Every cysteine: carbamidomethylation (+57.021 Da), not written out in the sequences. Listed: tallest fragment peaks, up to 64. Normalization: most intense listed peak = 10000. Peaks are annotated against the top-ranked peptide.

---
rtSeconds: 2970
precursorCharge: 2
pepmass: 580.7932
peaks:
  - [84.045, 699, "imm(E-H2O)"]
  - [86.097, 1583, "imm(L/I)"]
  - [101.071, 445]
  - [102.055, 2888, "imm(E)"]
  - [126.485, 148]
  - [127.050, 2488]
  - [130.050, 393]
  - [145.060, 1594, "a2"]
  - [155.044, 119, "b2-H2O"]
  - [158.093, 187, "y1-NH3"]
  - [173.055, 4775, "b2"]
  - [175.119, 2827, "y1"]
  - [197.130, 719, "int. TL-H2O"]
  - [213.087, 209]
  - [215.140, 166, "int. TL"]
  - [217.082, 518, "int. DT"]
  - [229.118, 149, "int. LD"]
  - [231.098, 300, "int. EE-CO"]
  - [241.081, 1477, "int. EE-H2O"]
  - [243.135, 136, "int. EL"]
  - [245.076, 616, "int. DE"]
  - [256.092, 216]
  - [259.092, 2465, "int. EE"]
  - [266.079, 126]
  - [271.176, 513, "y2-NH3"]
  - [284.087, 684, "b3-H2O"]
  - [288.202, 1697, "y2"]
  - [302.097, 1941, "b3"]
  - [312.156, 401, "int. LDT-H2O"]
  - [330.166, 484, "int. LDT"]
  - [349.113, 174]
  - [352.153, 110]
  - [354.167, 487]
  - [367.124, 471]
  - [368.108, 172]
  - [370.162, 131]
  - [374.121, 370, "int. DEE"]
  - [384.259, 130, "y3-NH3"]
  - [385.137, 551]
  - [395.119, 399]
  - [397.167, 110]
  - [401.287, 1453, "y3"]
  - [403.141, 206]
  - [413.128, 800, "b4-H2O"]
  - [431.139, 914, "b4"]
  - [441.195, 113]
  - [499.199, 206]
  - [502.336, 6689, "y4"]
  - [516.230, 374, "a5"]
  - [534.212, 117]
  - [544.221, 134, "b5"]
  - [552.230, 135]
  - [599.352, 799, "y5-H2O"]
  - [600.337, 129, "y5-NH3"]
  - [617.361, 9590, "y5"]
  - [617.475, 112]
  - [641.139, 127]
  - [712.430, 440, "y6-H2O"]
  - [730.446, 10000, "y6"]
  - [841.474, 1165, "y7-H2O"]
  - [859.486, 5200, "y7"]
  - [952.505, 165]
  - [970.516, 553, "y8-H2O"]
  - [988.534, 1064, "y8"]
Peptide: GDEELDTLIR
Assignment confidence: 0.99
Also possible: none
Theoretical neutral mass: 1159.5721 Da | Explained intensity: 90% | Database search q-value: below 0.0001 | From protein: Histone H2A (SMACR_04116, A0A8S8ZHS0) | Organism: Sordaria macrospora | Precursor neutral mass: 1159.572 Da | Residues the ladder does not order: G1-D2

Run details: Source species: Sordaria macrospora. Sample details: strain: R19027 (wild type); genotype: wild type; genome: PRJNA391581; material: mycelium; time: 7 days; medium: BMM liquid medium; method: trypsin digestion, pH 8. Proteolytic enzyme: trypsin.